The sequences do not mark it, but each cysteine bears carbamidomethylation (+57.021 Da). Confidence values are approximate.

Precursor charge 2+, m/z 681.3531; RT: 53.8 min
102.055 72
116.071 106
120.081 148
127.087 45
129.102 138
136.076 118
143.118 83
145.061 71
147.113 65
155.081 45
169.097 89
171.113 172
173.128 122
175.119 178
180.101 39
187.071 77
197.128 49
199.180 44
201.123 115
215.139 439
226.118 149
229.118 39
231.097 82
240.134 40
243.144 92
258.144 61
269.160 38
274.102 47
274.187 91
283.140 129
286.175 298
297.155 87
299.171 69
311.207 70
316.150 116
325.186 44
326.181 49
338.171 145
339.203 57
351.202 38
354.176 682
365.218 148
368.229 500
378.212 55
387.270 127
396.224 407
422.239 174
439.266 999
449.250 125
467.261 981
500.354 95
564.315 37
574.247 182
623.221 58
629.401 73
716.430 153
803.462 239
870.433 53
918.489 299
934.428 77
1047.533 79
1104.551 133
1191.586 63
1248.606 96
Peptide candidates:
- LGSGEDSSQ[+0.9840]IIVR [strong]
Modifications: deamidation on Q9; Chemical formula: C56H96N16O23; Calculated mass: 1360.6834 Da; Matched intensity: 22%; Bonds covered: 12 of 12; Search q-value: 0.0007; Measured neutral mass: 1360.692 Da
Assignments: {"immonium E": 102.055, "a2": 143.118, "b2": 171.113, "y1": 175.119, "b3-H2O": 240.134, "b3": 258.144, "SGE internal": 274.102, "y2": 274.187, "b4-H2O": 297.155, "y3": 387.270, "y4": 500.354, "y5": 629.401, "y6": 716.430, "y7": 803.462, "y8": 918.489, "y9": 1047.533, "y10": 1104.551, "y11": 1191.586, "y12": 1248.606}

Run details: Enzyme used for proteolysis: trypsin. Instrument: Q Exactive Plus; fragmentation: HCD.